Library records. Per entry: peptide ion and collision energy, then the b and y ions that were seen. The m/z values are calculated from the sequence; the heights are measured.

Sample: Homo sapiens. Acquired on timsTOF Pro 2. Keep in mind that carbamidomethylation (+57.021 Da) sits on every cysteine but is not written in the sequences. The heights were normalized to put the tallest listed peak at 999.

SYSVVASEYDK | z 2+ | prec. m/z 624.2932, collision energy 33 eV
251.103 556 b2+
338.135 573 b3+
425.203 634 y3+
437.203 645 b4+
536.271 421 b5+
554.246 662 y4+
607.309 999 b6+
641.278 701 y5+
712.315 836 y6+
811.383 819 y7+
823.383 578 b8+
910.452 258 y8+
986.447 393 b9+
997.484 920 y9+

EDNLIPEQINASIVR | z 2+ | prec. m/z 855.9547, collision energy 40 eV
274.187 120 y2+
359.120 337 b3+
472.204 999 b4+
474.303 81 y4+
545.341 85 y5+
585.288 526 b5+
659.383 73 y6+
682.341 27 b6+
772.468 60 y7+
811.383 85 b7+
900.526 32 y8+
939.442 54 b8+
1029.569 78 y9+
1052.526 41 b9+
1126.621 490 y10+
1239.706 52 y11+

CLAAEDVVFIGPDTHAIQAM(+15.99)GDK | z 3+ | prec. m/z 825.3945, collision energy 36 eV
274.122 321 b2+
345.159 427 b3+
416.196 525 b4+
466.197 269 y4+
493.740 321 y9++
537.234 344 y5+
545.239 362 b5+
650.304 934 y12++
660.266 248 b6+
665.292 631 y6+
678.814 281 y13++
735.356 212 y14++
759.334 438 b7+
778.376 146 y7+
808.891 254 y15++
849.413 169 y8+
858.403 301 b8+
858.425 356 y16++
965.472 189 y18++
986.472 230 y9+
1005.471 208 b9+
1029.994 328 y19++
1065.512 301 y20++
1087.520 197 y10+
1101.031 999 y21++
1118.555 167 b10+
1164.535 303 b22++
1299.600 130 y12+
1356.621 171 y13+
1469.705 153 y14+